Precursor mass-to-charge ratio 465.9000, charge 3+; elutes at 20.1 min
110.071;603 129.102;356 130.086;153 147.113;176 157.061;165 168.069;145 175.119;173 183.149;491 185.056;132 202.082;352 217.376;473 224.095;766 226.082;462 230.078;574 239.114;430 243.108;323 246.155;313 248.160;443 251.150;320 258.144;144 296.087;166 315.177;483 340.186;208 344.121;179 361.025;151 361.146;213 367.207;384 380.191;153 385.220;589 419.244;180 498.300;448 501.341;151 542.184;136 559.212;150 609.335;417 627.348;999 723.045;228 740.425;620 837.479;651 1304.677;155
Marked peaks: 147.113 y1 | 248.160 y2 | 385.220 y3 | 498.300 y4 | 627.348 y5 | 740.425 y6 | 837.479 y7 | 419.244 y7++ | 230.078 b2 | 344.121 b3 | 559.212 b5 | 129.102 y1-H2O | 130.086 y1-NH3 | 367.207 y3-H2O | 609.335 y5-H2O | 542.184 b5-NH3 | 202.082 a2 | 239.114 int(HT) | 243.108 int(NQ) | 251.150 int(LH) | 340.186 int(PIE) | 380.191 int(ELH) | 110.071 imm(H)
Candidates:
  (cam)-GDNQSPIELHTK, probability 0.75
Observed mass: 1394.678 Da

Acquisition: The sample originates from Mus musculus. The study asks whether intra-articular senolytic treatment (UBX0101, a p53/MDM2 interaction inhibitor) changes oxidative post-translational modifications (advanced glycation and lipoxidation end products) and protein abundance in knee joint cartilage of young and aged mice with surgically induced osteoarthritis. Young (10 week) and aged (19 month) male mice received anterior cruciate ligament transection and then vehicle or UBX0101 injections, and cartilage proteins were analysed by label-free proteomics. The sample: strain: C57BL/6; material: knee joint cartilage; health: osteoarthritis (anterior cruciate ligament transection). Peptides were generated by digestion with trypsin. What were the spectra measured on? Q Exactive HF.